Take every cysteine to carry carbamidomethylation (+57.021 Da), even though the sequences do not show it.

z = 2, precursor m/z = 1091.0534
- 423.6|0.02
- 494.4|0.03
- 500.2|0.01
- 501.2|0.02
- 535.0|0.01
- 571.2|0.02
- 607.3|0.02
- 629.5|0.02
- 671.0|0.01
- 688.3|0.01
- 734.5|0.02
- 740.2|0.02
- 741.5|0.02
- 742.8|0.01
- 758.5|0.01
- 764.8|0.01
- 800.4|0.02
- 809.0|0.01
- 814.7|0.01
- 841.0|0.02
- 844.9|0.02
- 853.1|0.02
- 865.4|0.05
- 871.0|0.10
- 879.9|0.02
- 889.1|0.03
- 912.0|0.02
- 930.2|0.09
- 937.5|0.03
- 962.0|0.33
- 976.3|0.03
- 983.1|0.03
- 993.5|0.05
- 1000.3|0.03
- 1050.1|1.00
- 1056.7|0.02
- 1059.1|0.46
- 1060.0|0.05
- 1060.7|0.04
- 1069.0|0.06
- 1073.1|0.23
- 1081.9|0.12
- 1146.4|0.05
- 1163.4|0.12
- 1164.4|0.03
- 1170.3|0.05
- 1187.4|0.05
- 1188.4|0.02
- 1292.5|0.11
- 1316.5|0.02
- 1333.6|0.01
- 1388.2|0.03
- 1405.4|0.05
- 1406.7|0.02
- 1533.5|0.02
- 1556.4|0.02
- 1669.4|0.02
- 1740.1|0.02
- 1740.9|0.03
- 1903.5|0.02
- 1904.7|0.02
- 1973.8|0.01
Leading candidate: [+42.0106]-TDLEM[+15.9949]QIEGLKEELAYLK - strong
Modifications: acetylation on the N-terminus and oxidation on M5; Elemental formula: C96H157N21O34S; Theoretical neutral mass: 2180.0923 Da; Precursor error: -0.0 ppm; Share of listed intensity explained: 30%; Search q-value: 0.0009; Measured neutral mass: 2180.092 Da; Residues whose order the peaks leave open: T1-D2, L3-E4, M5-I7, G9-L10, A15-K18
Identified fragments: 494.4 is y4, 607.3 is y5, 865.4 is y7, 993.5 is y8, 1163.4 is y10, 1292.5 is y11, 841.0 is y14 2+, 962.0 is y16 2+, 889.1 is b7, 1316.5 is b11, 1000.3 is b8-H2O, 1170.3 is b10-H2O, 1740.9 is b15-H2O, 871.0 is b15-H2O 2+ or b7-H2O, 1081.9 is parent-H2O 2+, 1164.4 is y10 iso1

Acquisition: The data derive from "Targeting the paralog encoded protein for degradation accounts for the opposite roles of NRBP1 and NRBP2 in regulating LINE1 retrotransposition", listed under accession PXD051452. Source organism: Homo sapiens. Conditions of this sample: strain: MCF-7; material: cells; extract: immunoprecipitate, in-gel trypsin digest. Proteins were proteolysed with trypsin. Low-resolution MS/MS; allow 0.5 m/z on fragment masses.